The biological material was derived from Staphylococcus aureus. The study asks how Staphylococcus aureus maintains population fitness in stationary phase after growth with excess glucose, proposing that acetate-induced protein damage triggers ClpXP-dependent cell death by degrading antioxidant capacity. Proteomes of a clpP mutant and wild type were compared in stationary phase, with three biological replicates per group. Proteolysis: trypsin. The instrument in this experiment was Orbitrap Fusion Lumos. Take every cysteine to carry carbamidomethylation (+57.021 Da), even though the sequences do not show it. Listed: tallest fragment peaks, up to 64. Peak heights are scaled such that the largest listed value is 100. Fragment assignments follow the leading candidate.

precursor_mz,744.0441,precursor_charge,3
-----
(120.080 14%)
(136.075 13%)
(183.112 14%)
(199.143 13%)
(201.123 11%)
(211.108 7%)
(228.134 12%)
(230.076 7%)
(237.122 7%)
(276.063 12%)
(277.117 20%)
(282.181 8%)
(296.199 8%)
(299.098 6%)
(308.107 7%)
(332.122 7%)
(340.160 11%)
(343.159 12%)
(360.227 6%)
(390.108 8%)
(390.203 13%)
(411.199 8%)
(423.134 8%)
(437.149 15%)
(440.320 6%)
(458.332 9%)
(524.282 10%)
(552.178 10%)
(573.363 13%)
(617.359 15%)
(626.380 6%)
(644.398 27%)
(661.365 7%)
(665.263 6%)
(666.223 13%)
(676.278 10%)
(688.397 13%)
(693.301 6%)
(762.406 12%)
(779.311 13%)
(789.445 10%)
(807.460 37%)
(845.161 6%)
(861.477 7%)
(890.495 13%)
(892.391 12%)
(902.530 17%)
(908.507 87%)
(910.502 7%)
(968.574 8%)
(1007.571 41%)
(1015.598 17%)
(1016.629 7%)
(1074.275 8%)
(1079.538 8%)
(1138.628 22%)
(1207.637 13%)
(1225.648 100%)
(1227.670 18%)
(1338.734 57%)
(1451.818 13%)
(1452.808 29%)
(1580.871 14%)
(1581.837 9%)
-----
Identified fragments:
| m/z | ion |
|---|---|
| 458.332 | y3 +K(but)LK |
| 573.363 | y4 +D |
| 644.398 | y5 +A |
| 807.460 | y6 +Y |
| 908.507 | y7 +T |
| 1007.571 | y8 +V |
| 1138.628 | y9 +M |
| 1225.648 | y10 +S |
| 1338.734 | y11 +L |
| 1451.818 | y12 +L |
| 1580.871 | y13 +E |
| 228.134 | b2 +IN |
| 343.159 | b3 +D |
| 779.311 | b6 +CFE |
| 892.391 | b7 +L |
| 440.320 | y3-H2O |
| 626.380 | y5-H2O |
| 789.445 | y6-H2O |
| 890.495 | y7-H2O |
| 1207.637 | y10-H2O |
| 661.365 | y11-NH3++ |
| 211.108 | b2-NH3 |
| 183.112 | int(LS-H2O) |
| 201.123 | int(LS) |
| 230.076 | int(ND) |
| 276.063 | int(DC) |
| 277.117 | int(FE) |
| 308.107 | int(CF) |
| 390.108 | int(NDC) |
| 390.203 | int(FEL) |
| 423.134 | int(DCF) |
| 437.149 | int(CFE) |
| 552.178 | int(DCFE) |
| 120.080 | imm F |
| 136.075 | imm Y |
Suggested sequence: INDCFELLSMVTYADK(but)LK (90%)
Molecular formula: C100H160N22O31S2
Mass error: +1.9 ppm
Backbone bonds with an ion: 13 of 17
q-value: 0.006
Precursor neutral mass: 2229.110 Da